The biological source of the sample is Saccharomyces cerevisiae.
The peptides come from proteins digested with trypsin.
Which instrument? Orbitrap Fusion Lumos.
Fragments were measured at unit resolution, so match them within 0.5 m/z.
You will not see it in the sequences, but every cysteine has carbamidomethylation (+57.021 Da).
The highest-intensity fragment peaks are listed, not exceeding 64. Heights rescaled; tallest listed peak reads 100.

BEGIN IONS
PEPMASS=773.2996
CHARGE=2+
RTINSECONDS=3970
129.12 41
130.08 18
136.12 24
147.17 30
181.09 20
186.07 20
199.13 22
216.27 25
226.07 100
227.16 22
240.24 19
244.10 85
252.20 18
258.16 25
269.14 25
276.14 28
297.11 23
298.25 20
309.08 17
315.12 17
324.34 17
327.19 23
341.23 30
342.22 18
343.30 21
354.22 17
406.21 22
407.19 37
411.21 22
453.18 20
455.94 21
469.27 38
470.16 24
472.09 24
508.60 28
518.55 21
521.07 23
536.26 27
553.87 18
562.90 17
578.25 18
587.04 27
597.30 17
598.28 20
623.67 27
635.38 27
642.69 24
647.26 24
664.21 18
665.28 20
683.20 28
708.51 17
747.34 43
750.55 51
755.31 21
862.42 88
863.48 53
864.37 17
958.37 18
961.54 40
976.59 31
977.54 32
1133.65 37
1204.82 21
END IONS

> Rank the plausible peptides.
1) ENAGDVDT(ph)QEMEK: 99%

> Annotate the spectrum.
129.12 = y1-H2O, 147.17 = y1, 226.07 = b2-H2O, 244.10 = b2, 258.16 = y2-H2O, 276.14 = y2, 297.11 = b3-H2O, 315.12 = b3, 354.22 = b4-H2O, 407.19 = y3, 469.27 = b5-H2O, 536.26 = y4, 647.26 = y5-NH3, 664.21 = y5, 683.20 = b7-H2O, 747.34 = y6-H3PO4, 862.42 = y7-H3PO4, 863.48 = y7-H3PO4 M+1, 961.54 = y8-H3PO4

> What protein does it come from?
Fluoride export protein 1 (FEX1, Q08913), residues 178 to 190; number of other genes with the same peptide: 1.

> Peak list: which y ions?
y1, y2, y3, y4 and y5.